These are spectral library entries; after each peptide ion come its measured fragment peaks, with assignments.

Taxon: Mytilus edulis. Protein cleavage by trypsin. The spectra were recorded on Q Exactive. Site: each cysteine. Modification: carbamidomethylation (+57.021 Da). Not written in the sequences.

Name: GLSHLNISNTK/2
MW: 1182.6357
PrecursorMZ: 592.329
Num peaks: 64
84.045 13
84.081 50 imm K-NH3
86.097 29 imm L/I
87.055 5 imm N
102.055 9
110.071 26 imm H
120.080 13
129.102 100 y1-H2O+
130.086 20 y1-NH3+
136.075 11
143.117 16 a2+
147.112 31 y1+
167.081 5
171.112 6 b2+
175.118 7
183.112 9
185.092 9
193.097 5
197.102 6
201.123 10
209.091 4
217.082 5
222.122 5
225.098 12
226.118 11
240.134 19 b3-H2O+
244.129 13
248.160 11 y2+
251.150 8
258.143 5 b3+
261.155 27
314.149 6
332.160 5
338.182 8 internal-LSH
345.176 6 y3-NH3+
351.166 6
362.202 5 y3+
367.208 7 a4+
392.195 12
395.203 10 b4+
408.227 8
446.201 5
447.186 5
449.235 11 y4+
463.755 12 y8++
480.291 6 a5+
495.257 9
498.272 4
503.292 5
507.270 7 y9++
508.287 6 b5+
574.295 7
575.286 7
605.306 5 b6-NH3+
622.332 8 b6+
640.346 8
668.343 6
676.360 15 y6+
735.415 4 b7+
789.450 17 y7+
797.380 5
807.371 6
926.418 13
1013.534 5 y9+
Estimated confidence: good, 90%

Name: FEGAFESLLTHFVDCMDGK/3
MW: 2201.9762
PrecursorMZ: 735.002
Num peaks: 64
173.128 6 internal-SL-CO
175.118 7
186.090 10
187.070 7 internal-EG
191.117 4
199.106 4
201.123 23 internal-SL
204.133 28 y2+
229.118 27
239.112 7 internal-TH
249.123 100 a2+
258.107 6 internal-EGA
276.064 5 internal-DC
276.134 6 internal-GAF
277.117 68 b2+
285.131 5 internal-HF
296.453 4
300.154 24
319.160 11 y3+
334.138 28 b3+
346.138 7 internal-FES-H2O
359.166 5
364.151 10 internal-FES
386.176 4
389.213 5
406.370 5
480.525 5
515.235 5
522.131 5 internal-DCMD
537.258 5
605.246 8 y10++
610.231 23 y5+
625.615 6
658.362 6
661.789 5 y11++
681.320 7 b12-H2O++
725.257 28 y6+
726.277 6
780.392 7
810.422 6
811.406 6
824.325 19 y7+
825.312 8
839.439 6
900.420 6
905.318 17
935.438 5
938.461 5
963.934 8 y17++
970.499 22
971.366 35
1004.422 6
1057.552 6
1069.558 21
1070.546 26
1104.536 6
1108.454 41 y9+
1209.499 35 y10+
1241.657 6
1322.568 19 y11+
1323.590 10
1522.681 8 y13+
1524.688 7
1725.766 8
Estimated confidence: firm, 99%

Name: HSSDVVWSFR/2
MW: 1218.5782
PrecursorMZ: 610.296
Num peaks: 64
86.096 42
87.055 2
91.057 5
93.045 5
101.071 8
102.055 5
110.071 100 imm H
120.080 19 imm F
129.102 21
130.064 6
130.085 8
136.075 18
143.117 3
147.112 8
152.081 2
158.092 6 y1-NH3+
159.090 9 imm W
167.054 5
169.132 5
171.112 2
173.128 4
175.118 14 y1+
179.093 4
185.163 2
187.107 2
187.143 5
197.102 6 a2+
200.138 2
201.122 6
207.087 5 b2-H2O+
207.111 2
215.138 3
225.098 17 b2+
233.130 6
239.094 15
244.165 3
261.154 2
285.008 11
299.060 15
355.026 2
355.069 56
373.081 7
403.196 2
415.033 7
418.993 9
427.153 5 b4+
520.233 2
521.249 2
578.269 2 y4-NH3+
579.281 2
595.292 7 y4+
601.287 7 prec-H2O++
621.280 6
694.367 9 y5+
734.361 2
793.441 13 y6+
794.430 5
908.463 7 y7+
977.480 2 y8-H2O+
979.527 2
995.492 22 y8+
1064.511 4 y9-H2O+
1082.522 39 y9+
1092.499 8
Estimated confidence: firm, 99%